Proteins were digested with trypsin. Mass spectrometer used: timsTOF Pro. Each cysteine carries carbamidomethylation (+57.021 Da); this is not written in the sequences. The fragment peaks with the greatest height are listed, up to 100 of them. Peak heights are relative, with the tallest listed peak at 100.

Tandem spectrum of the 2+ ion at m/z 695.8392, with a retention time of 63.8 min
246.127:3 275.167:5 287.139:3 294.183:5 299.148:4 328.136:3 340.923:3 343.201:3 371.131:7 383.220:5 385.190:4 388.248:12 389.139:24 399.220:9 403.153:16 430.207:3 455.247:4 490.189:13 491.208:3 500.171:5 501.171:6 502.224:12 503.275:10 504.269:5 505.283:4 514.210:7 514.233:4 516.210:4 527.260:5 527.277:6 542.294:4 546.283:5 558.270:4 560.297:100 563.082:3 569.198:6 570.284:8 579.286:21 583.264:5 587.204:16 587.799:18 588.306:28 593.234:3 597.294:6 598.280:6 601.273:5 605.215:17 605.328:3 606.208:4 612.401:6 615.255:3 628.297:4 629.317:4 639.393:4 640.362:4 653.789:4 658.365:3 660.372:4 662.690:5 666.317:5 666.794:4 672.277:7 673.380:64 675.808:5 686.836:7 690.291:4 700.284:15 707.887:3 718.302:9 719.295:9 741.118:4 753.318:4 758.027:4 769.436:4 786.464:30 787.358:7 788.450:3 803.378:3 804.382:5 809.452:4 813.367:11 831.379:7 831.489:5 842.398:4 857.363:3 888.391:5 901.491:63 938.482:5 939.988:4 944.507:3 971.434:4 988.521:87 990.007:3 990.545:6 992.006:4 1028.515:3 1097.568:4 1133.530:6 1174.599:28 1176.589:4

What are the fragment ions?
mz,ion
275.17,y2 +QK
388.25,y3 +L
503.28,y4 +D
560.30,y5 +G
673.38,y6 +L
786.46,y7 +L
901.49,y8 +D
988.52,y9 +S
1174.60,y10 +W
587.80,y10++
403.15,b3 +SEW
490.19,b4 +S
605.22,b5 +D
718.30,b6 +L
831.38,b7 +L
888.39,b8 +G
542.29,y5-H2O
769.44,y7-NH3
579.29,y10-NH3++
587.20,b5-H2O
700.28,b6-H2O
813.37,b7-H2O
686.84,precursor-H2O++
371.13,internal-WSD-H2O
389.14,internal-WSD
399.22,internal-DLLG
502.22,internal-WSDL

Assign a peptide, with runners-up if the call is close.
SEWSDLLGDLQK
Confidence in the match: 0.99